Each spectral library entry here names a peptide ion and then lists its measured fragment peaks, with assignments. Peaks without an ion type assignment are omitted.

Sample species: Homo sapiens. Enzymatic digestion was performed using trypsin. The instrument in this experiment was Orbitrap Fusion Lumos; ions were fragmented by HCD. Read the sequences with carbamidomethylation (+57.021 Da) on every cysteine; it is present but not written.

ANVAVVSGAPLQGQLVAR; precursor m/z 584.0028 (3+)
143.117 13 = internal VA-CO,
169.060 11 = b2-NH3,
171.112 11 = internal VA,
175.118 16 = y1,
183.148 8 = internal PL-CO,
185.164 10 = internal LV-CO,
186.086 52 = b2,
211.142 10 = internal PL,
213.158 9 = internal LV,
226.118 7 = internal GAP,
246.153 8 = y2,
285.154 37 = b3,
315.165 14 = internal VSGA,
339.166 10 = b4-NH3,
339.201 27 = internal PLQ,
345.221 11 = y3,
356.191 35 = b4,
438.233 13 = b5-NH3,
455.259 29 = b5,
458.306 12 = y4,
482.779 16 = y9-NH3++,
491.293 100 = y9++,
537.299 7 = b6-NH3,
554.327 9 = b6,
586.364 9 = y5,
643.386 86 = y6,
698.376 10 = b8,
752.396 10 = b9-NH3,
754.414 9 = y7-NH3,
769.416 20 = b9,
771.443 51 = y7,
884.525 13 = y8,
981.578 73 = y9,
1109.631 8 = y11,
1110.628 11 = y11 13C,
1196.664 16 = y12
Chance of being right: 99%